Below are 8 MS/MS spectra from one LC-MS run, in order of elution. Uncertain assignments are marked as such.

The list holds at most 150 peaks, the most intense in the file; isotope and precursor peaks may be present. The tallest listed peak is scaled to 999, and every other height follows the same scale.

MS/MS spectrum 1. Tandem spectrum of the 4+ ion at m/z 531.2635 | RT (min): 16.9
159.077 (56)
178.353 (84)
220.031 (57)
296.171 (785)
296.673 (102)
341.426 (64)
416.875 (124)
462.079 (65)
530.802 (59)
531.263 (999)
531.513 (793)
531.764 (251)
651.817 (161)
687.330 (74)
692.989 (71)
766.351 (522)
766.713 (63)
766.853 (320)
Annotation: y13 2+ 766.35, b5 2+ 296.17, prec 4+ 531.26, b5 2+ iso1 296.67, prec 4+ iso1 531.51, prec 4+ iso2 531.76, y13 2+ iso1 766.85
Possible identities:
#1 RVATYVVDWQENQNQGSK, probability 0.60
Precursor neutral mass: 2121.025 Da

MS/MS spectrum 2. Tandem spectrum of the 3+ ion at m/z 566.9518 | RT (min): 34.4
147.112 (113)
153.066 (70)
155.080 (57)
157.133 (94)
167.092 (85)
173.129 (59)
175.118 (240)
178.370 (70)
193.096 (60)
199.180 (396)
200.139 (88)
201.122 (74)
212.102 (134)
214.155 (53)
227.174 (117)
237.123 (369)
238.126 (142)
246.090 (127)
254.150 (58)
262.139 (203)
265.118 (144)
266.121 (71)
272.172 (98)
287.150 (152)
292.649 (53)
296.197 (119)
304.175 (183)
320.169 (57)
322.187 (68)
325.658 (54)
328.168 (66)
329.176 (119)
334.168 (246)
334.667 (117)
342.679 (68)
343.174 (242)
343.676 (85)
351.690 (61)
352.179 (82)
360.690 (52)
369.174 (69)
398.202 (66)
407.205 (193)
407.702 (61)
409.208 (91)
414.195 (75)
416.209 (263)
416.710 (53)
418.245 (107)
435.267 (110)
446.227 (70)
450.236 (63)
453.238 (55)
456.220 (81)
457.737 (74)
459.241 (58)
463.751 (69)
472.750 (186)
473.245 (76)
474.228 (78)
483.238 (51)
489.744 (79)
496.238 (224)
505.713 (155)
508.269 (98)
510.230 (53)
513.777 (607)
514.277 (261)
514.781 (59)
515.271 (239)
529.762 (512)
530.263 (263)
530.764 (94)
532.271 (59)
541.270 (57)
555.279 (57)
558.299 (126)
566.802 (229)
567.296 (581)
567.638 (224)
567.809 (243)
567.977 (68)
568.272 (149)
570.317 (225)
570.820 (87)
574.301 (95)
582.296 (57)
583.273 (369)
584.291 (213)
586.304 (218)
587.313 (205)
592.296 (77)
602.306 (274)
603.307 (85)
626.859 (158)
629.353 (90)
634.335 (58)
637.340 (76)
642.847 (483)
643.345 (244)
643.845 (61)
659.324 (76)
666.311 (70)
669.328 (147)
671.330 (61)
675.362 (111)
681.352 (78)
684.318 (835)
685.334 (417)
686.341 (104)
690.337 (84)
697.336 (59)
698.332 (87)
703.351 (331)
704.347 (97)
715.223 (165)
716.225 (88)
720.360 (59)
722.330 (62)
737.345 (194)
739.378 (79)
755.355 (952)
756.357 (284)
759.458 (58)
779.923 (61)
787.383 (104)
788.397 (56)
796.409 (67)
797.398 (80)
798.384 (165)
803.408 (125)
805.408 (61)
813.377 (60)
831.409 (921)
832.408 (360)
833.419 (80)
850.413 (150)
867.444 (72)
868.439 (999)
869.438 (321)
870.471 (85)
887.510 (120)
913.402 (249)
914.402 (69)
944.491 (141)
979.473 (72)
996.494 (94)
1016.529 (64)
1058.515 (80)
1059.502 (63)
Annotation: y1 +K 147.11, y2 +D 262.14, y3 +F 409.21, y4 +S 496.24, y5 +S 583.27, y6 +T 684.32, y7 +A 755.36, y8 +L 868.44, y9 +Q 996.49, y13 2+ 698.33, b2 +FR 304.18, b4 +PN 515.27, b5 +S 602.31, b6 +T 703.35, b6 2+ 352.18, b7 +Q 831.41, b7 2+ 416.21, b8 +L 944.49, b8 2+ 472.75, b9 2+ +A 508.27, y6-H2O 666.31, y7-H2O 737.35, y7-H2O 2+ 369.17, y9-NH3 979.47, y9-H2O 2+ 489.74, b2-NH3 287.15, b5-H2O 584.29, b5-H2O 2+ 292.65, b6-H2O 685.33, b6-H2O 2+ 343.17, b7-H2O 2+ 407.21, int. PN 212.10, b6-H2O 2+ iso1 343.68, b7-H2O 2+ iso1 407.70, b7 2+ iso1 416.71, b5 iso1 603.31, b6-H2O iso1 686.34, y7 iso1 756.36, b7 iso1 832.41, b7 iso2 833.42, y8 iso1 869.44
Possible identities:
#1 FRPNSTQLATSSFDK, probability 0.99
Modifications: none | Backbone bonds with an ion: 12 of 14 | Precursor neutral mass: 1697.834 Da

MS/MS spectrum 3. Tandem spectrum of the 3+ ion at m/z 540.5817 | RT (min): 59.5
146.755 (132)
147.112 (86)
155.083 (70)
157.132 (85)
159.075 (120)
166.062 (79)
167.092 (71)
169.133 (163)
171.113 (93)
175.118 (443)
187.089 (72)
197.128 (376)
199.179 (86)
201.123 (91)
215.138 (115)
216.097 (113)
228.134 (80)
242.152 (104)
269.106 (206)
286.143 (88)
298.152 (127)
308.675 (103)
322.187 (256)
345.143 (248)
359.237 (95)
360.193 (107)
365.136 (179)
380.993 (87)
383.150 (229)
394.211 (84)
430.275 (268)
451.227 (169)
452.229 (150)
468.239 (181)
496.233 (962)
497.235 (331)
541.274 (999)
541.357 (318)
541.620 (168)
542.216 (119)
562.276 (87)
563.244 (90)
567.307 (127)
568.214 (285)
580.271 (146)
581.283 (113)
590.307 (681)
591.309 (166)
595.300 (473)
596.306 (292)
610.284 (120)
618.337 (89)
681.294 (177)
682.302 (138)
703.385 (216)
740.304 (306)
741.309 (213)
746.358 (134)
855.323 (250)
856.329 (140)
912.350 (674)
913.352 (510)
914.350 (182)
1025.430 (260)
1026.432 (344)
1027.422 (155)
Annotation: y1 +R 175.12, y2 +F 322.19, y3 +E 451.23, y4 +E 580.27, y5 +C(+57.02) 740.30, y6 +D 855.32, y7 +G 912.35, y8 +L 1025.43, b2 +HM 269.11, b3 +N 383.15, b4 +L 496.23, b5 +V 595.30, b5 2+ 298.15, y4-NH3 563.24, b3-H2O 365.14, a4 468.24, a5 567.31, int. LG 171.11, int. NL 228.13, b4 iso1 497.24, b5 iso1 596.31, y5 iso1 741.31, y6 iso1 856.33, y7 iso1 913.35, y7 iso2 914.35
Possible identities:
#1 HMNLVLGDC(+57.02)EEFR, probability 0.99
Modifications: carbamidomethylation on C9 | Backbone bonds with an ion: 11 of 12 | Precursor neutral mass: 1618.723 Da

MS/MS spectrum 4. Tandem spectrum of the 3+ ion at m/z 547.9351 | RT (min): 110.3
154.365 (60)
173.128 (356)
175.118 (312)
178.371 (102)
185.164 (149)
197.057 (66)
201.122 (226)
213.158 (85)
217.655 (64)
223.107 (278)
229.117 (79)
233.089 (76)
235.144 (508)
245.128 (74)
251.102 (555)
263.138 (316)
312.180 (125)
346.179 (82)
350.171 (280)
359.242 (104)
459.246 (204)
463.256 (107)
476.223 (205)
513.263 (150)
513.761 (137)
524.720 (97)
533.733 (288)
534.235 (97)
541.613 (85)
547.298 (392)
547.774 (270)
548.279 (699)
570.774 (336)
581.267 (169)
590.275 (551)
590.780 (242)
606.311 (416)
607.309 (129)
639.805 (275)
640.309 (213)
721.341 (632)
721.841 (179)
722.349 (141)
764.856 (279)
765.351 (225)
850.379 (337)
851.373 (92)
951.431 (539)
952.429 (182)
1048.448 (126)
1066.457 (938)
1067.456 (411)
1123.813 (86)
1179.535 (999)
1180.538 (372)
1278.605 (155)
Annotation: y1 +R 175.12, y2 +H 312.18, y3 +F 459.25, y4 +F 606.31, y5 +D 721.34, y6 +E 850.38, y7 +T 951.43, y7 2+ 476.22, y8 +D 1066.46, y8 2+ 533.73, y9 +L 1179.54, y9 2+ 590.28, y10 +V 1278.61, y10 2+ 639.81, y12 2+ +SY 764.86, b2 +IS 201.12, b4 +YV 463.26, y8-H2O 1048.45, y8-H2O 2+ 524.72, y9-H2O 2+ 581.27, b3-H2O 346.18, a2 173.13, int. VL-CO 185.16, int. VL 213.16, int. SY-CO 223.11, int. LD 229.12, int. SY-H2O 233.09, int. YV-CO 235.14, int. SY 251.10, int. YV 263.14, int. SYV 350.17, y8 2+ iso1 534.24, y9 2+ iso1 590.78, y4 iso1 607.31, y10 2+ iso1 640.31, y5 iso1 722.35, y12 2+ iso1 765.35, y7 iso1 952.43, y8 iso1 1067.46, y9 iso1 1180.54
Possible identities:
#1 ISYVLDTEDFFHR, probability 0.99
Modifications: none | Backbone bonds with an ion: 12 of 12 | Precursor neutral mass: 1640.783 Da

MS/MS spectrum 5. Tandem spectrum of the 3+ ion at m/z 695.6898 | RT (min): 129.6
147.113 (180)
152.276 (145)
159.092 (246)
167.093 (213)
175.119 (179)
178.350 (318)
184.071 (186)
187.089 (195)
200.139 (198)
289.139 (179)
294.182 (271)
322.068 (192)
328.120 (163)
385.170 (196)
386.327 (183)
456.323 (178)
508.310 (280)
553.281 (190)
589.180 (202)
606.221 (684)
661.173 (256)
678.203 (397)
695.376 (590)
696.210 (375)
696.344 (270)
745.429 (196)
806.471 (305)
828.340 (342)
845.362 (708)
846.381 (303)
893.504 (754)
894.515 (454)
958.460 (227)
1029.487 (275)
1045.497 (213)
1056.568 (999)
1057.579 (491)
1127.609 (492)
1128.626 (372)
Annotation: y1 +K 147.11, y2 +F 294.18, y4 +TL 508.31, y7 +NAI 806.47, y8 +S 893.50, y9 +Y 1056.57, y10 +A 1127.61, b8 845.36, b9 +I 958.46, b10 +A 1029.49, b8-NH3 828.34, a2 200.14, y8 iso1 894.52, y9 iso1 1057.58
Possible identities:
#1 LNDTESANIAYSNAITLFK, probability 0.90
Modifications: none | Backbone bonds with an ion: 8 of 18 | Precursor neutral mass: 2084.048 Da

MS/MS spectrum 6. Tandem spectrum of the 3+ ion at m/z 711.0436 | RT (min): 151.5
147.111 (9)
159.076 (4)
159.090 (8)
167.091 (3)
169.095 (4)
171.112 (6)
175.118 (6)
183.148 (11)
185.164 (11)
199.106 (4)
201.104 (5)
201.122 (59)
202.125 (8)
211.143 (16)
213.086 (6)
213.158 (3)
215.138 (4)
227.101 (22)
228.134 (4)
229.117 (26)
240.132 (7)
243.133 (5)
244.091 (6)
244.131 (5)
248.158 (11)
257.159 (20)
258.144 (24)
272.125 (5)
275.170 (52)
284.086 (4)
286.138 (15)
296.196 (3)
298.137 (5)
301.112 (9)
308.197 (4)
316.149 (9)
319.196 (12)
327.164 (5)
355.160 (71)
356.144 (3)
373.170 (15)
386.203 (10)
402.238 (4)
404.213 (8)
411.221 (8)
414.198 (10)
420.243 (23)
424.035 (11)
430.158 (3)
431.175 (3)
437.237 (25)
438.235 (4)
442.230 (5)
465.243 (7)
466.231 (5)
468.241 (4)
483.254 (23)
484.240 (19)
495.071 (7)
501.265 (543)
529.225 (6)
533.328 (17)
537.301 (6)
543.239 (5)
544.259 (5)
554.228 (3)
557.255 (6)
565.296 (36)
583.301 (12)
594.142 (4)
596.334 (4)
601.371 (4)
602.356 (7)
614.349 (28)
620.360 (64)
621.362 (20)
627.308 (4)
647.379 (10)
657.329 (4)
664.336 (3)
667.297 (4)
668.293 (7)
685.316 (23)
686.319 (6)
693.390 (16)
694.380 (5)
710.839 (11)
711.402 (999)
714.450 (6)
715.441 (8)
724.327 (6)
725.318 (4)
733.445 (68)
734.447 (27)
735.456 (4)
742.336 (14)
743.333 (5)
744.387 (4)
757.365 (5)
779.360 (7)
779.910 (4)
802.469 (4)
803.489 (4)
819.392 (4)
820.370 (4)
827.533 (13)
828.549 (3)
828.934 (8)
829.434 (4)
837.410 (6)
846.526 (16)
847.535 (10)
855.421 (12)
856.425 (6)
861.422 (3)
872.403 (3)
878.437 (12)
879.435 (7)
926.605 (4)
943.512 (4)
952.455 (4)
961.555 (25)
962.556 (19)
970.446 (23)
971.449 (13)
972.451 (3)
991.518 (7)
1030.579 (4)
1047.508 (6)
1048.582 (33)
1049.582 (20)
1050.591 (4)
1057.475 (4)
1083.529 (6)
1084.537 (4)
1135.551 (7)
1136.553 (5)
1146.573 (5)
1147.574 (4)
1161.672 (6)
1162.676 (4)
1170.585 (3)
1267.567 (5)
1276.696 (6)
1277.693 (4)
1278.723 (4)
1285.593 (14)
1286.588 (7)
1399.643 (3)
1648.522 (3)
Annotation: y1 +K 147.11, y2 +T 248.16, y3 +A 319.20, y4 +T 420.24, y5 +L 533.33, y6 +S 620.36, y7 +L 733.45, y8 +I 846.53, y9 +D 961.56, y10 +S 1048.58, y11 +L 1161.67, y12 +D 1276.70, b2 +DI 229.12, b3 +G 286.14, b4 +Q 414.20, b5 +D 529.23, b7 +GV 685.32, b8 +G 742.34, b9 +L 855.42, b10 +D 970.45, b11 +L 1083.53, b13 +SD 1285.59, y4-H2O 402.24, y6-H2O 602.36, y7-H2O 715.44, y10-H2O 1030.58, b7-H2O 667.30, b7-NH3 668.29, b8-H2O 724.33, b8-NH3 725.32, b9-H2O 837.41, b13-H2O 1267.57, a2 201.12, a3 258.14, a4 386.20, int. DGV 272.13, int. DLS-H2O 298.14, int. GQD 301.11, int. DLS 316.15, int. DLSD 431.18, a2 iso1 202.13, y6 iso1 621.36, b7 iso1 686.32, y7 iso1 734.45, y7 iso2 735.46, b8 iso1 743.33, y8 iso1 847.54, b9 iso1 856.43, y9 iso1 962.56, b10 iso1 971.45, b10 iso2 972.45, y10 iso1 1049.58, y10 iso2 1050.59, b11 iso1 1084.54, y11 iso1 1162.68, y12 iso1 1277.69, b13 iso1 1286.59
Possible identities:
#1 DIGQDGVGLDLSDILSLTATK, probability 0.99
Modifications: none | Backbone bonds with an ion: 18 of 20 | Precursor neutral mass: 2130.109 Da

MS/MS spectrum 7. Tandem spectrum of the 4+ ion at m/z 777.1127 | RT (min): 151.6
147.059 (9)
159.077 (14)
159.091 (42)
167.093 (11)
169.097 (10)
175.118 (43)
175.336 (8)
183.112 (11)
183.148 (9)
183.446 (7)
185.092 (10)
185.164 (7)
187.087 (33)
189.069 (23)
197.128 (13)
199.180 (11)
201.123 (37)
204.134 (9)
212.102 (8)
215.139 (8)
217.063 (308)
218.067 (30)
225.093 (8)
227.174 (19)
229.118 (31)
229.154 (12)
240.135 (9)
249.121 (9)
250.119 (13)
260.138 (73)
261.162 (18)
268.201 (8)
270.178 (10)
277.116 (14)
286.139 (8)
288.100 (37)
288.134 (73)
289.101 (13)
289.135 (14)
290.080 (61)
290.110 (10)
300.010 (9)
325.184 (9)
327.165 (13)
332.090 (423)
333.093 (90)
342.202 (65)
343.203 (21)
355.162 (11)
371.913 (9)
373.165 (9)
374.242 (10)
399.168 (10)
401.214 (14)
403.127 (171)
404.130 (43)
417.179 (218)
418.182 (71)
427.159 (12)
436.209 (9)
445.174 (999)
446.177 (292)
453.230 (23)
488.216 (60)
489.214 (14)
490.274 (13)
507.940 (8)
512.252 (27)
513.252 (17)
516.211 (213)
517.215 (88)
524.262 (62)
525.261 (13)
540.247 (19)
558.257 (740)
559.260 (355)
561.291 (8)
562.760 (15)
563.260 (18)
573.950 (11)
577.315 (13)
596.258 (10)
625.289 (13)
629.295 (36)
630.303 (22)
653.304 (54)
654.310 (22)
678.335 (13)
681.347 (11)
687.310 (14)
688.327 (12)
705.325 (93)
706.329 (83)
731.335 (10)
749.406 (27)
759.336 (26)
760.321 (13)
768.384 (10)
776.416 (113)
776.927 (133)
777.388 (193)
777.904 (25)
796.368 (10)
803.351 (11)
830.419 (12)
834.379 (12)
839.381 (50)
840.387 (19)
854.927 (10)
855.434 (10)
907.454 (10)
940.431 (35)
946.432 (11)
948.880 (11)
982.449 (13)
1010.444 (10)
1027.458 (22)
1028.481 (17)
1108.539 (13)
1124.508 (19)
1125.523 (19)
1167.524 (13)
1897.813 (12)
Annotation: y1 +R 175.12, y3 +FM 453.23, y4 +A 524.26, y5 +E 653.30, y6 +W 839.38, y7 +T 940.43, y8 +S 1027.46, y9 +P 1124.51, y9 2+ 562.76, y24 4+ 705.33, b2 +TW 288.13, b3 +L 401.21, y8-NH3 1010.44, b17-H2O 2+ 982.45, a2 260.14, W immonium 159.09, b2 iso1 289.14, y4 iso1 525.26, y9 2+ iso1 563.26, y5 iso1 654.31, y6 iso1 840.39
Possible identities:
#1 TWLGDSIYSSFHHYLSSPSTWEAFMR, probability 0.90
Modifications: none | Backbone bonds with an ion: 10 of 25 | Precursor neutral mass: 3104.422 Da

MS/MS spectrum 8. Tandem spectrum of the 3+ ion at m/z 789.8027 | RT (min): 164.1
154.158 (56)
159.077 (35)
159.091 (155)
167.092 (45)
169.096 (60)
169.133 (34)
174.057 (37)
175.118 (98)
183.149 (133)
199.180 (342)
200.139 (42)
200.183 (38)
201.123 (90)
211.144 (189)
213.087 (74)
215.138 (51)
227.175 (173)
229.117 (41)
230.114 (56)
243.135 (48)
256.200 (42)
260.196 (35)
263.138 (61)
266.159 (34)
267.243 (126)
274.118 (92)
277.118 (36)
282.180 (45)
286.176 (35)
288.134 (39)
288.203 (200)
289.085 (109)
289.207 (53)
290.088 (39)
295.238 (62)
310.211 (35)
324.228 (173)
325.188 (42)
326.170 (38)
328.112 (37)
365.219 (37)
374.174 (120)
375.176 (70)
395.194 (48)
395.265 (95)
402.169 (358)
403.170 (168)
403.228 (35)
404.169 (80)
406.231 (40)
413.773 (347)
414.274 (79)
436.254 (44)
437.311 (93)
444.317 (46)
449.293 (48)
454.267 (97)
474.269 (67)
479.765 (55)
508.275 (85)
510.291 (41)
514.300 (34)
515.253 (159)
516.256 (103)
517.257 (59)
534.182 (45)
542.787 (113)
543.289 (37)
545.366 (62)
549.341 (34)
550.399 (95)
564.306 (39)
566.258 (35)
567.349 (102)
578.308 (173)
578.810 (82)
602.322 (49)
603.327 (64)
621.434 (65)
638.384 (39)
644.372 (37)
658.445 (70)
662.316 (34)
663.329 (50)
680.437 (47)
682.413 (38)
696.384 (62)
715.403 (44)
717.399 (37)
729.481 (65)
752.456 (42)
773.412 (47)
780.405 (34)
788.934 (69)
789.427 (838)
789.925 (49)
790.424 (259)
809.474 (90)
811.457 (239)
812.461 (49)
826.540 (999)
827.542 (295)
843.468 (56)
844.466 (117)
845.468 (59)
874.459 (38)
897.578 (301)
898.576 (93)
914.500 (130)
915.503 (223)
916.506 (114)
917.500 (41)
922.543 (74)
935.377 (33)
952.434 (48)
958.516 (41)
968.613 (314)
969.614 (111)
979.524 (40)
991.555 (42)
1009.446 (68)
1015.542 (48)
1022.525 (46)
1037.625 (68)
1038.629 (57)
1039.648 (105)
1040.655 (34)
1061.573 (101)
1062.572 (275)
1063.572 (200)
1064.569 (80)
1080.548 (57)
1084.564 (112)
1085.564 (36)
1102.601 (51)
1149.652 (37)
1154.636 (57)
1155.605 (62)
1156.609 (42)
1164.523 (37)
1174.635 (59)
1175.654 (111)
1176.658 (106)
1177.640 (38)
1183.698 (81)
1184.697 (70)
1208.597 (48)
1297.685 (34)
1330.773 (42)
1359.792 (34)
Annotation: y2 +LK 260.20, y4 +AL 444.32, y5 +T 545.37, y6 +L 658.45, y7 +A 729.48, y8 +P 826.54, y8 2+ 413.77, y9 +A 897.58, y9 2+ 449.29, y10 +A 968.61, y11 +A 1039.65, y13 +GS 1183.70, y14 +F 1330.77, b2 +LL 227.18, b3 +P 324.23, b4 +L 437.31, b5 +L 550.40, b6 +A 621.43, b10 1037.63, a2 199.18, int. SAA 230.11, int. PAL 282.18, int. ALT 286.18, int. PLLA 395.27, int. PALTA 454.27, int. PALTAL 567.35, a2 iso1 200.18, y8 2+ iso1 414.27, y8 iso1 827.54, y9 iso1 898.58, y10 iso1 969.61, b10 iso1 1038.63, y11 iso1 1040.66, y13 iso1 1184.70
Possible identities:
#1 LLPLLASSLEFGSAAAPALTALLK, probability 0.99
Modifications: none | Backbone bonds with an ion: 16 of 23 | Precursor neutral mass: 2366.386 Da

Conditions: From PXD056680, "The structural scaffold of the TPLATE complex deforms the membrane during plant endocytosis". Biological source: Arabidopsis thaliana. Digestion was done with trypsin.